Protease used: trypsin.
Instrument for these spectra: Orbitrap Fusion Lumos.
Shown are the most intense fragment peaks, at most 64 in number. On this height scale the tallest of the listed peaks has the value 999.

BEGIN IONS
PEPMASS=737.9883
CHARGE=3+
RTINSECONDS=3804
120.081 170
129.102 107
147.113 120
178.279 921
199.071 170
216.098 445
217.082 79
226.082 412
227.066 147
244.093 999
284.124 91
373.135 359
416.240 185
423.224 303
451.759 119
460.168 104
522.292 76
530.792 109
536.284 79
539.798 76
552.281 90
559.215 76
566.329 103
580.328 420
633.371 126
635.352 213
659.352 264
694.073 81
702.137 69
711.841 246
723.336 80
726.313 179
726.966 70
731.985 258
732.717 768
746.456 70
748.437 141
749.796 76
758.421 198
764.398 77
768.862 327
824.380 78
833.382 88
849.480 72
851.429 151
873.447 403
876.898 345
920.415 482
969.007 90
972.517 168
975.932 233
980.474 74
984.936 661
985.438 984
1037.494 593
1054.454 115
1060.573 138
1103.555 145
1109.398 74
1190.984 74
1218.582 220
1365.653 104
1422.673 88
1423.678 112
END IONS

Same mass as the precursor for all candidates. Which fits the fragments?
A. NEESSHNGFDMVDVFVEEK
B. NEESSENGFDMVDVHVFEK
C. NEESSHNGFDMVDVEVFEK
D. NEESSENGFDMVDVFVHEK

NEESSENGFDMVDVHVFEK, listed as B.

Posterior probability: 99%
Explained peaks:
m/z 120.081: imm. F
m/z 129.102: y1-H2O
m/z 147.113: y1
m/z 199.071: internal ES-H2O
m/z 216.098: a2
m/z 217.082: internal ES
m/z 226.082: b2-H2O
m/z 227.066: b2-NH3
m/z 244.093: b2
m/z 373.135: b3
m/z 423.224: y3
m/z 460.168: b4
m/z 522.292: y4
m/z 552.281: y9^2
m/z 659.352: y5
m/z 711.841: y12^2
m/z 731.985: precursor-H2O^3
m/z 758.421: y6
m/z 768.862: y13^2
m/z 824.380: y14-H2O^2
m/z 833.382: y14^2
m/z 873.447: y7
m/z 876.898: y15^2
m/z 920.415: y16^2
m/z 972.517: y8
m/z 975.932: y17-H2O^2
m/z 984.936: y17^2
m/z 985.438: y17^2 iso1
m/z 1103.555: y9
m/z 1109.398: b10
m/z 1218.582: y10
m/z 1365.653: y11
m/z 1422.673: y12
m/z 1423.678: y12 iso1